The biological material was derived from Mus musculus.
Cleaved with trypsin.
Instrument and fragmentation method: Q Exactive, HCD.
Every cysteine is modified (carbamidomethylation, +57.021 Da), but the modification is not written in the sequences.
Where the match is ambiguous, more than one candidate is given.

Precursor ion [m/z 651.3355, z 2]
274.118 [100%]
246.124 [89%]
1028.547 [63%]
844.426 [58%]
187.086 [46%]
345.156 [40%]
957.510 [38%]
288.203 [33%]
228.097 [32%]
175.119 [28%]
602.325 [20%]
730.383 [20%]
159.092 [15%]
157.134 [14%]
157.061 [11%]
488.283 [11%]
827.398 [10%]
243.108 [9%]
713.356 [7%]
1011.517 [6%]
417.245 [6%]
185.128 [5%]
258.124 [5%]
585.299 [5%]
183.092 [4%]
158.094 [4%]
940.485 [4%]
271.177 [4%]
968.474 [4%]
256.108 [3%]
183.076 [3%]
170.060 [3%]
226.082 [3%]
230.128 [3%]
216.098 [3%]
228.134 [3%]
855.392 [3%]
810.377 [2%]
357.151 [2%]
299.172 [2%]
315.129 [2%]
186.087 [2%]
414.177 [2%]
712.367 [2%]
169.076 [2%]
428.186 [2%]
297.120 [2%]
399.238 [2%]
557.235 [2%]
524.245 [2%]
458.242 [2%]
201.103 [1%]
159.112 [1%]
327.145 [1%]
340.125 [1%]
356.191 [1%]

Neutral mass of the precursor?
Neutral mass = 2 × (m/z − 1.00728) = 1300.656 Da.

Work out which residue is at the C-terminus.
That is arginine (R).

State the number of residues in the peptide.
11 residues in total.

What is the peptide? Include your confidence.
#1 SWALNQNAELR (prob. 99%)

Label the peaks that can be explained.
157.134	internal AL-CO
158.094	y1-NH3
159.092	Imm-W
175.119	y1
185.128	internal AL
186.087	internal NA
228.134	internal LN
230.128	internal WA-CO
243.108	internal NQ
246.124	a2
256.108	b2-H2O
258.124	internal WA
271.177	y2-NH3
274.118	b2
288.203	y2
297.120	internal NAE-H2O
299.172	internal ALN
315.129	internal NAE
327.145	b3-H2O
345.156	b3
356.191	internal LNQ
357.151	internal NQN
399.238	y3-H2O
417.245	y3
428.186	internal NQNA
458.242	b4
488.283	y4
585.299	y5-NH3
602.325	y5
712.367	y6-H2O
713.356	y6-NH3
730.383	y6
827.398	y7-NH3
844.426	y7
940.485	y8-NH3
957.510	y8
1011.517	y9-NH3
1028.547	y9